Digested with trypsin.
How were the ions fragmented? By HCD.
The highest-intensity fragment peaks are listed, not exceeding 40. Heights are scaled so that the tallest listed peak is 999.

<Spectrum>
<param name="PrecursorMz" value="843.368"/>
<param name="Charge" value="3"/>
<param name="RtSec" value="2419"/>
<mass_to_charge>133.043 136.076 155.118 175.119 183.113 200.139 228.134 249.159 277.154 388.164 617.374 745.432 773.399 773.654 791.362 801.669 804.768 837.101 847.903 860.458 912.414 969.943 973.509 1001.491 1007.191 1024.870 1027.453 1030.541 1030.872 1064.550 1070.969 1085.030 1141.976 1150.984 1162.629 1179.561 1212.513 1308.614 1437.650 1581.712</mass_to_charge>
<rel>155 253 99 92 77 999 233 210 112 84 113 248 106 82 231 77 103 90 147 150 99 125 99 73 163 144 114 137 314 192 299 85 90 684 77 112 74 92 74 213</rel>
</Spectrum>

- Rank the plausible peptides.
  1) NIC(cam)SDDELGSEEDGFDGATAAARK | 0.99

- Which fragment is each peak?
  133.043 = imm(C(cam)), 200.139 = a2, 228.134 = b2, 388.164 = b3, 617.374 = y6, 745.432 = y8, 791.362 = y16(2+), 847.903 = y17(2+), 860.458 = y9, 912.414 = y18(2+), 969.943 = y19(2+), 1027.453 = y20(2+), 1064.550 = y11, 1070.969 = y21(2+), 1141.976 = y22-H2O(2+), 1150.984 = y22(2+), 1308.614 = y13, 1437.650 = y14, 1581.712 = y16

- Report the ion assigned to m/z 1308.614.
  The ion observed at m/z 1308.614 is y13. It represents the last 13 residues (EDGFDGATAAARK), charge 1+.